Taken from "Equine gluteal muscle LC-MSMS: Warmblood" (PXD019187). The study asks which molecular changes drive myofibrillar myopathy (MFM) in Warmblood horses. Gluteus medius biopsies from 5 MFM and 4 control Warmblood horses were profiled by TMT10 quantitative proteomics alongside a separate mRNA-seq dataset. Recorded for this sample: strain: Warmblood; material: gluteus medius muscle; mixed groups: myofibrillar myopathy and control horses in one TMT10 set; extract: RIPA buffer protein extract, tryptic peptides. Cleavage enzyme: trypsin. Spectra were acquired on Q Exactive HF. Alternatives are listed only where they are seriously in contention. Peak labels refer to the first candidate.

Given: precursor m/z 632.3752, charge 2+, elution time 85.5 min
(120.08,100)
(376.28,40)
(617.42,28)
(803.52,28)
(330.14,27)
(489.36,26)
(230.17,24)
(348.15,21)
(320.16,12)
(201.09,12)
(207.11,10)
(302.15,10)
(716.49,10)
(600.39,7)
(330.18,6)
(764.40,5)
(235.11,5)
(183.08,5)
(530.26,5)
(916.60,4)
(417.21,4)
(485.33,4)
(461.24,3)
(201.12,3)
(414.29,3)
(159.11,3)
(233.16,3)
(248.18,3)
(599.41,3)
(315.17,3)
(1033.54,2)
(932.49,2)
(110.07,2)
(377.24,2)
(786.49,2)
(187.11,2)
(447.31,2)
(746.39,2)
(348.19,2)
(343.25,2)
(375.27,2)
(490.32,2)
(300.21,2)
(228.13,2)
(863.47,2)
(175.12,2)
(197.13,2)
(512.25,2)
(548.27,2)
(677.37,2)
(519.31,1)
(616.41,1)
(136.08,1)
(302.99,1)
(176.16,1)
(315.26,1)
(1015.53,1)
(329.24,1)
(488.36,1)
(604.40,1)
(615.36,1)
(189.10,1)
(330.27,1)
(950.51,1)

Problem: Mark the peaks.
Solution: {"120.08": "imm F", "159.11": "int(SV-CO)", "183.08": "b2-H2O+", "187.11": "int(SV)", "201.09": "b2+", "201.12": "int(IS)", "207.11": "int(SF-CO)", "228.13": "int(VQ)", "230.17": "tag ion", "235.11": "int(SF)", "315.17": "int(SVQ)", "320.16": "a3+", "330.14": "b3-H2O+", "330.18": "int(SFI-H2O)", "348.15": "b3+", "348.19": "int(SFI)", "376.28": "y1+", "461.24": "b4+", "489.36": "y2+", "530.26": "b5-H2O+", "548.27": "b5+", "599.41": "y3-H2O+", "600.39": "y3-NH3+", "617.42": "y3+", "716.49": "y4+", "786.49": "y5-NH3+", "803.52": "y5+", "916.60": "y6+"}

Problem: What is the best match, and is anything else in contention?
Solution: [+42.0106]-ASFISVQLK[+229.1629] (99%)

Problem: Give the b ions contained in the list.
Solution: b2, b3, b4 and b5.

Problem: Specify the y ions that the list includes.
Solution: y1, y2, y3, y4, y5 and y6.

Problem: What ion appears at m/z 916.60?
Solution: Ion: y6+. m/z: 916.60. Corresponds to the last 6 residues (ISVQLK), charge 1+.